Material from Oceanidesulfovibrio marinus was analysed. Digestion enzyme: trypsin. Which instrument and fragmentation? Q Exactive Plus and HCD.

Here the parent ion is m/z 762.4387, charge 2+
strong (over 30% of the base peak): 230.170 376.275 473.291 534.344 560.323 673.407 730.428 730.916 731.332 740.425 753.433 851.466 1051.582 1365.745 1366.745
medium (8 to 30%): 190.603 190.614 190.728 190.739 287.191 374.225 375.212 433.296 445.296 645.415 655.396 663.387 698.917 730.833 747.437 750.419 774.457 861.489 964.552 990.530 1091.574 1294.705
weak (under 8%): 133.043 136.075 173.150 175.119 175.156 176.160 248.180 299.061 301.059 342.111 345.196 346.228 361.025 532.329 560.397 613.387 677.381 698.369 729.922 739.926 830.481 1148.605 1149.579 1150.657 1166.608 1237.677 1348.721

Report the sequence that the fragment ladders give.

The precursor has m/z 762.4387 and charge 2+, which gives a neutral mass of 1522.863 Da.

y ions read from the C-terminal end; the starting point is water plus a proton (19.018):
y1 376.275: +357.257 = K(+229.16)
y2 433.296: +57.021 = G
y3 534.344: +101.048 = T
y4 663.387: +129.043 = E
y5 750.419: +87.032 = S
y6 851.466: +101.047 = T
y7 964.552: +113.086 = L/I
y8 1051.582: +87.030 = S
y9 1150.657: +99.075 = V
y10 1237.677: +87.020 = S
End of the y ladder to MH+: 286.19 = G with the terminal +229.16

b-ion ladder, read starting at the N-terminus, from a single proton (1.007):
b1 287.191: +286.184 = G with the terminal +229.16
b2 374.225: +87.034 = S
b3 473.291: +99.066 = V
b4 560.323: +87.032 = S
b5 673.407: +113.084 = L/I
b6 774.457: +101.050 = T
b7 861.489: +87.032 = S
b8 990.530: +129.041 = E
b9 1091.574: +101.044 = T
b10 1148.605: +57.031 = G
Beyond the last b ion, up to the whole peptide (MH+, less water): 357.25 = K(+229.16)

Peptide matched to the spectrum: [+229.1629]-GSVSITSETGK[+229.1629], computed mass 1522.861 Da. Telling L from I takes more than these masses.

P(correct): 0.99
Ions assigned: 230.170 (whole tag), 753.433 (prec-18^2+), 851.466 (y(6)), 534.344 (y(3)), 473.291 (b(3)), 1051.582 (y(8)), 560.323 (b(4)), 376.275 (y(1)), 673.407 (b(5)), 374.225 (b(2)), 990.530 (b(8)), 433.296 (y(2)), 750.419 (y(5)), 774.457 (b(6)), 445.296 (a(3)), 287.191 (b(1)), 663.387 (y(4)), 964.552 (y(7)), 645.415 (a(5)), 861.489 (b(7)), 655.396 (b(5)-18), 1091.574 (b(9)), 1150.657 (y(9)), 1148.605 (b(10)), 1237.677 (y(10)), 346.228 (a(2)), 532.329 (a(4))